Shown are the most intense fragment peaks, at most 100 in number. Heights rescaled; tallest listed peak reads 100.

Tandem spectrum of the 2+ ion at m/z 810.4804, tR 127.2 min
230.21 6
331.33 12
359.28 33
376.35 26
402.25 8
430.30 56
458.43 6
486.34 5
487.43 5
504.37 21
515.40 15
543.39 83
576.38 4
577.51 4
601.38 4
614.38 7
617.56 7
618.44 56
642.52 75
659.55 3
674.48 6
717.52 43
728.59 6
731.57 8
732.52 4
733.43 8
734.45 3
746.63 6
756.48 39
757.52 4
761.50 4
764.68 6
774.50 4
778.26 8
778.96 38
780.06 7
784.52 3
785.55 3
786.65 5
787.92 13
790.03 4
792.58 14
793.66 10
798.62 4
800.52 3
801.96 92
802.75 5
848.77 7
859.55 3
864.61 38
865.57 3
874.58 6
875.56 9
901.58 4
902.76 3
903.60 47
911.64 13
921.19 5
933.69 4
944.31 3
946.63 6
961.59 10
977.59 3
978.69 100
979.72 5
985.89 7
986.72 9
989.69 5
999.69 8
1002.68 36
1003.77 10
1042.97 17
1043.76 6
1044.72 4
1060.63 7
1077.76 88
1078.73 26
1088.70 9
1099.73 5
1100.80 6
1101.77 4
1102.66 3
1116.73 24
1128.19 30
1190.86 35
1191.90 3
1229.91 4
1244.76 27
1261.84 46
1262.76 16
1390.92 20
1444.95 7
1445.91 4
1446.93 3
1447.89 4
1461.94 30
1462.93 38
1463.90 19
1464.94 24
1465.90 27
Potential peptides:
1. [TMT6plex]-EAIVNFVNQK[TMT6plex] - 99%
Mods: a TMT 6/10/11-plex tag on the N-terminus and a TMT 6/10/11-plex tag on K10 | Molecular formula: C68[13C]8H124N16[15N]2O20 | Precursor mass error: +0.9 ppm | Intensity explained: 67% | Backbone bonds with an ion: 9 of 9 | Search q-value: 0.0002 | Organism: Homo sapiens | Observed mass: 1618.946 Da
Identified fragments: 376.35 y1; 504.37 y2; 618.44 y3; 717.52 y4; 864.61 y5; 978.69 y6; 1077.76 y7; 1190.86 y8; 1261.84 y9; 359.28 b1; 430.30 b2; 543.39 b3; 642.52 b4; 756.48 b5; 903.60 b6; 1002.68 b7; 1116.73 b8; 1244.76 b9; 486.34 y2-H2O; 487.43 y2-NH3; 601.38 y3-NH3; 961.59 y6-NH3; 1060.63 y7-NH3; 1099.73 b8-NH3; 331.33 a1; 402.25 a2; 515.40 a3; 875.56 a6; 1088.70 a8; 801.96 prec-H2O++; 757.52 b5 isotope; 865.57 y5 isotope; 979.72 y6 isotope; 1003.77 b7 isotope; 1078.73 y7 isotope; 1191.90 y8 isotope; 1262.76 y9 isotope

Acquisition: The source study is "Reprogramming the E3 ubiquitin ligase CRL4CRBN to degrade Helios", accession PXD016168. The sample material stems from Homo sapiens. Experimental condition: run type: fraction series; strain: Jurkat; material: cells; health: T-cell acute lymphoblastic leukemia cell line; time: 4 hours; tmt channels: vehicle (DMSO) x3, ALV1 1 µM, ALV2 1 µM; fraction: 20. Proteins were proteolysed with trypsin. The instrument was Orbitrap Fusion Lumos, and the fragmentation method was CID. Low-resolution MS/MS; allow 0.5 m/z on fragment masses.